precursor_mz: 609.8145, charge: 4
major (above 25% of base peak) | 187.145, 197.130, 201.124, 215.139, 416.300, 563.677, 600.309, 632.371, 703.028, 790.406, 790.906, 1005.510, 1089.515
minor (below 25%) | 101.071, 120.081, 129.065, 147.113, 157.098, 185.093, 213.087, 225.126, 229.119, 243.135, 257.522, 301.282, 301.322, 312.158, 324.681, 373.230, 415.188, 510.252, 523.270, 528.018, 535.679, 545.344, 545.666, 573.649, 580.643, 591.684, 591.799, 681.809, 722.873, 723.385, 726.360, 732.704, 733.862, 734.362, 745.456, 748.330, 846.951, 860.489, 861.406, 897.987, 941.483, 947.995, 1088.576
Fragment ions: 147.11 -> y(1) +K, 416.30 -> y(3) +LR, 545.34 -> y(4) +E, 632.37 -> y(5) +S, 745.46 -> y(6) +I, 373.23 -> y(6)^2, 860.49 -> y(7) +D, 1088.58 -> y(9) +NN, 733.86 -> y(12)^2 +D[+21.9819]LQ, 790.41 -> y(13)^2 +L, 846.95 -> y(14)^2 +L, 948.00 -> y(16)^2 +TT, 1005.51 -> y(17)^2 +D, 703.03 -> y(18)^3 +P, 243.14 -> b(2) +EI, 600.31 -> y(10)-17^2, 225.13 -> b(2)-18, 312.16 -> b(3)-18, 1089.52 -> b(10)-18, 215.14 -> a(2), 157.10 -> int SP-28, 185.09 -> int SP, 201.12 -> int IS, 213.09 -> int PD, 229.12 -> int DI, 101.07 -> imm Q, 734.36 -> y(12)^2 iso1, 790.91 -> y(13)^2 iso1
Likeliest peptide: EISPDTTLLDLQNNDISELRK with a sodium ion in place of a proton (+21.982 Da); the site is not settled (90%)
From protein: Biglycan (BGN, P21810) | Protein positions: 87-107 | Taxon: Homo sapiens

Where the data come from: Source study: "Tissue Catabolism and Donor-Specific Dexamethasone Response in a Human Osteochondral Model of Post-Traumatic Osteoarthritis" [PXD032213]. The sample under study is from Homo sapiens. Enzyme used for proteolysis: trypsin. Mass spectrometer: Q Exactive HF-X. Fragmentation method: HCD.